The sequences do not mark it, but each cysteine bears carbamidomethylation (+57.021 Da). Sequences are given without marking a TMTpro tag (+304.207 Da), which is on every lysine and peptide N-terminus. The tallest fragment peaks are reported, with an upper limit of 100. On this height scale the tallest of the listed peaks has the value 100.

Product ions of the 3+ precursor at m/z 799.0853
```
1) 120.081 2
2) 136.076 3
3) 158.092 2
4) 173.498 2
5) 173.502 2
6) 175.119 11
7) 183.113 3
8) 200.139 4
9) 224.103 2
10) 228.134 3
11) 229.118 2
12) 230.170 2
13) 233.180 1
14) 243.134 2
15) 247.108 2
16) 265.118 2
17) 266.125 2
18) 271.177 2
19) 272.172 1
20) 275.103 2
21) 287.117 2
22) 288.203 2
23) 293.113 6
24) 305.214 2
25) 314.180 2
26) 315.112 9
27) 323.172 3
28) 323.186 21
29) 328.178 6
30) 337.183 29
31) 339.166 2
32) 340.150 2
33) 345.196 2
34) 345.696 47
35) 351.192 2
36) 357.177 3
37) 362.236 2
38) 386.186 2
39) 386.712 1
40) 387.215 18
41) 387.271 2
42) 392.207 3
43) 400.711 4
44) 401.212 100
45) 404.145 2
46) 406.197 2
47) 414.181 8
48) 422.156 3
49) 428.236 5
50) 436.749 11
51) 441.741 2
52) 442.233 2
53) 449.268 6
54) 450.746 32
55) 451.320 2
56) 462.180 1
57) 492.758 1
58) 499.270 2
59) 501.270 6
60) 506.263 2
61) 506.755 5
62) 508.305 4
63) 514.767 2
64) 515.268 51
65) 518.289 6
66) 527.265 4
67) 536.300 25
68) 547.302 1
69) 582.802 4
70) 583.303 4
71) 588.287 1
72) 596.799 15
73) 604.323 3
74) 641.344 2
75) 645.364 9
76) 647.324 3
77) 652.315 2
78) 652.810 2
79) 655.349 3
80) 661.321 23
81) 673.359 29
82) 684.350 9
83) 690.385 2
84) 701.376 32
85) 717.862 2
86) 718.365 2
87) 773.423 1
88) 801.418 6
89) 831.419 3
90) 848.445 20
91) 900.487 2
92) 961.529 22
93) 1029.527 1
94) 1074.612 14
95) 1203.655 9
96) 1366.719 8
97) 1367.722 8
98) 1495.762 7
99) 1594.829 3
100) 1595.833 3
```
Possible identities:
1. GSSHQVEYEILFPGCVLR (confident)
Mods: only the fixed ones | Calculated mass: 2394.2327 Da | Intensity explained: 78% | Cleavages seen: 17 of 17 | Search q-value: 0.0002 | Observed mass: 2394.234 Da
Matched peaks:
120.081,immonium F
136.076,immonium Y
158.092,y1-NH3
175.119,y1
200.139,int. QV-CO
228.134,int. QV
229.118,int. VE
243.134,int. EI
265.118,int. EY-CO
266.125,int. HQ
271.177,y2-NH3
275.103,int. EY-H2O
288.203,y2
293.113,int. EY
305.214,cleaved tag
315.112,int. PGC
328.178,b4-H2O^2+
337.183,b4^2+
339.166,int. QVE-H2O
351.192,y6^2+
357.177,int. QVE
362.236,b1
387.271,y3
392.207,b5-H2O^2+
401.212,b5^2+
404.145,int. EYE-H2O
406.197,int. YEI
414.181,int. PGCV
422.156,int. EYE
441.741,b6-H2O^2+
442.233,b6-NH3^2+
449.268,b2
450.746,b6^2+
462.180,int. FPGC
506.263,b7-H2O^2+
506.755,b7-NH3^2+
508.305,a3
515.268,b7^2+
518.289,b3-H2O
527.265,int. PGCVL
536.300,b3
547.302,y4
588.287,b8-NH3^2+
596.799,b8^2+
604.323,y5
645.364,a4
652.315,b9-H2O^2+
652.810,b9-NH3^2+
655.349,b4-H2O
661.321,b9^2+
673.359,b4
684.350,y6-NH3
701.376,y6
717.862,b10^2+
718.365,b10^2+ isotope
773.423,a5
801.418,b5
831.419,y7-NH3
848.445,y7
900.487,b6
961.529,y8
1029.527,b7
1074.612,y9
1203.655,y10
1366.719,y11
1367.722,y11 isotope
1495.762,y12
1594.829,y13
1595.833,y13 isotope

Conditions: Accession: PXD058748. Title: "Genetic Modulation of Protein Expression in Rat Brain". Source species: Rattus norvegicus. The sample: material: whole brain. Proteolytic enzyme: trypsin. Acquisition details: instrument Orbitrap Fusion, fragmentation HCD.